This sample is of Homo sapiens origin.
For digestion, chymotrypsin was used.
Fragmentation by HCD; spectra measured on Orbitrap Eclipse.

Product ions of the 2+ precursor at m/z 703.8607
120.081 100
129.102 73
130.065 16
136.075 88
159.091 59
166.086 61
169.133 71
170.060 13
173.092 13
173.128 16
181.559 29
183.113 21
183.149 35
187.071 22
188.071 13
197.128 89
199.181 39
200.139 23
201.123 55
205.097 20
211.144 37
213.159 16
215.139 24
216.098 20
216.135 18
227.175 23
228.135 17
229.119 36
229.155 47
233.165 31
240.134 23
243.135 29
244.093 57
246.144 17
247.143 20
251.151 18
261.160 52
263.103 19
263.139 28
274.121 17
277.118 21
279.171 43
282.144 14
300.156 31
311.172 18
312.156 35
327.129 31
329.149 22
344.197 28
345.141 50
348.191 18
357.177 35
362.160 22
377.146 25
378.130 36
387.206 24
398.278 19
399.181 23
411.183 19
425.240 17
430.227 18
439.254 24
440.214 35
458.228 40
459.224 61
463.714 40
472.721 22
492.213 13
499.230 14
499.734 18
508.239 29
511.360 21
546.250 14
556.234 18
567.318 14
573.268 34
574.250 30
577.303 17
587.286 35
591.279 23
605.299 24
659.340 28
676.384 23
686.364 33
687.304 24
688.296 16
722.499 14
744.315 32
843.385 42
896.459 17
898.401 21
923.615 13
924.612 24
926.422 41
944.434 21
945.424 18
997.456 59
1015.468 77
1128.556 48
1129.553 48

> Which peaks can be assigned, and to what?
y1: 166.09
y2: 279.17
b2: 251.15
b3: 411.18
b6: 744.32
b7: 843.39
b8: 944.43
b8++: 472.72
b9: 1015.47
b9++: 508.24
b10: 1128.56
y2-H2O: 261.16
b8-H2O: 926.42
b8-H2O++: 463.71
b9-H2O: 997.46
b9-H2O++: 499.23
imm(F): 120.08
b10 isotope: 1129.55

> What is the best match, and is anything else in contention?
  IHC[Carbamidomethyl]FEGVTAIIF, very strong